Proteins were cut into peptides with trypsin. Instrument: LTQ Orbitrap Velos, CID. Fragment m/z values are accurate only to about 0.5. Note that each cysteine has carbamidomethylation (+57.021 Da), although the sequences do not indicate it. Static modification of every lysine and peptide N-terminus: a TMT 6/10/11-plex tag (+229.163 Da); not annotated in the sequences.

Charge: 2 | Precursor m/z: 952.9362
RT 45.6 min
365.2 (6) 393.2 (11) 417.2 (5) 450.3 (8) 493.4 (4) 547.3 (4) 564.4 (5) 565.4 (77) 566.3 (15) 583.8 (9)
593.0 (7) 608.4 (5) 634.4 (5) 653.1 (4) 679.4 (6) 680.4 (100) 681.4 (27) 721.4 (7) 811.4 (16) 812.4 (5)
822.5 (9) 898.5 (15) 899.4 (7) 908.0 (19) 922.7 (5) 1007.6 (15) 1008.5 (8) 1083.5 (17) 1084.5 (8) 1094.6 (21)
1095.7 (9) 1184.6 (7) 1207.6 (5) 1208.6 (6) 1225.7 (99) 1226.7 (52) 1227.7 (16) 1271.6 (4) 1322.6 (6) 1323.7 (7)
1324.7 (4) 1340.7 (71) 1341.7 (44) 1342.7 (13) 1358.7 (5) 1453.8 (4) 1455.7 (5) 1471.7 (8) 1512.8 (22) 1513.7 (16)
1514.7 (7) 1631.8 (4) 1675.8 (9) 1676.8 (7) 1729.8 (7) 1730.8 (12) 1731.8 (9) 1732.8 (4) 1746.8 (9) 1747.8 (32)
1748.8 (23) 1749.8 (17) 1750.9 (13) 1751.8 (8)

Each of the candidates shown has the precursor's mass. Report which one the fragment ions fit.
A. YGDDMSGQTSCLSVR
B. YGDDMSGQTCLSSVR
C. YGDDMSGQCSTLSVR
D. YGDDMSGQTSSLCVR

Select D (YGDDMSGQTSSLCVR). Matched fragment ions of the b and y series: 21 for A, 19 for B, 17 for C and 23 for D.

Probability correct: 99%
Annotated peaks: 365.2 a1; 393.2 b1; 417.2 y3-NH3; 450.3 b2; 565.4 b3; 566.3 b3 M+1; 634.4 y5; 680.4 b4; 681.4 b4 M+1; 721.4 y6; 811.4 b5; 812.4 b5 M+1; 822.5 y7; 898.5 b6; 899.4 b6 M+1; 1007.6 y9; 1008.5 y9 M+1; 1083.5 b8; 1084.5 b8 M+1; 1094.6 y10; 1095.7 y10 M+1; 1184.6 b9; 1207.6 y11-H2O; 1208.6 y11-NH3; 1225.7 y11; 1226.7 y11 M+1; 1271.6 b10; 1322.6 y12-H2O; 1323.7 y12-NH3; 1324.7 y12-NH3 M+1; 1340.7 y12; 1341.7 y12 M+1; 1358.7 b11; 1453.8 b12-H2O; 1455.7 y13; 1471.7 b12; 1512.8 y14; 1513.7 y14 M+1; 1631.8 b13; 1730.8 b14; 1731.8 b14 M+1